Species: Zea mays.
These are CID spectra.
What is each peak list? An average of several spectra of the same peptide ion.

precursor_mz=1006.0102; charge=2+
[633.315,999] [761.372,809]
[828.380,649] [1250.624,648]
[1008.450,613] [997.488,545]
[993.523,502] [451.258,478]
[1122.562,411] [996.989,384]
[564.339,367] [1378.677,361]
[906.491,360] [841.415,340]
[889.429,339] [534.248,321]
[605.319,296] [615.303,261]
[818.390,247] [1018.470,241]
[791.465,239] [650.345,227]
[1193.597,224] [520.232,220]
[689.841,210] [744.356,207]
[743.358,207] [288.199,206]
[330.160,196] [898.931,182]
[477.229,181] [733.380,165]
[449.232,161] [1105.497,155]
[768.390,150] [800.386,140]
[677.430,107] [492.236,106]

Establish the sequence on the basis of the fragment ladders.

Charge 2+ and m/z 1006.0102 put the neutral mass of the precursor at 2010.006 Da.

y series, C-terminal end first, starting from the mass of water plus a proton (19.018):
y2 288.199: +269.181 = a mass that would fit L/I + R
y3 451.258: +163.059 = Y
y4 564.339: +113.081 = L/I
y5 677.430: +113.091 = L/I
y6 791.465: +114.035 = N
y7 906.491: +115.026 = maybe D
y8 993.523: +87.032 = S
y9 1122.562: +129.039 = E
y10 1193.597: +71.035 = A
y11 1250.624: +57.027 = G
y12 1378.677: +128.053 = Q
From the last y ion up to MH+: 632.34 = residues left unassigned

The b series goes from the N-terminus, and its starting value is a proton (1.007):
b ion 330.160: +329.153 = residues left unassigned
b ion 477.229: +147.069 = F
b ion 534.248: +57.019 = G
b ion 633.315: +99.067 = V
b ion 761.372: +128.057 = Q
b ion 818.390: +57.018 = G
b ion 889.429: +71.039 = A
b ion 1018.470: +129.041 = E
b ion 1105.497: +87.027 = S

These singly charged ions give only part of the sequence: (329.153 Da)FGVQGAES(115.026 Da)NLLY(269.181 Da). I and L are not distinguished.

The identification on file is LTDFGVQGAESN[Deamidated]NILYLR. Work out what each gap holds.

- LTD: calculated 329.159, observed 329.153
- N[Deamidated]: calculated 115.027, observed 115.026
- LR: calculated 269.185, observed 269.181
Total: 2010.006 Da calculated, 2010.006 Da from the precursor.

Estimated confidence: fairly confident
Also possible: LTDFGVQGAESNN[Deamidated]ILYLR	doubtful
Fragment matches for the leading candidate:
288.20 → y2+
330.16 → b3+
449.23 → a4+
451.26 → y3+
477.23 → b4+
534.25 → b5+
564.34 → y4+
605.32 → a6+
615.30 → b6-H2O+
633.32 → b6+
677.43 → y5+
689.84 → y12++
733.38 → a7+
743.36 → b7-H2O+
761.37 → b7+
791.47 → y6+
800.39 → b8-H2O+
818.39 → b8+
841.42 → y15++
889.43 → b9+
898.93 → y16++
906.49 → y7+
993.52 → y8+
996.99 → precursor-H2O++
997.49 → precursor-NH3++
1018.47 → b10+
1105.50 → b11+
1122.56 → y9+
1193.60 → y10+
1250.62 → y11+
1378.68 → y12+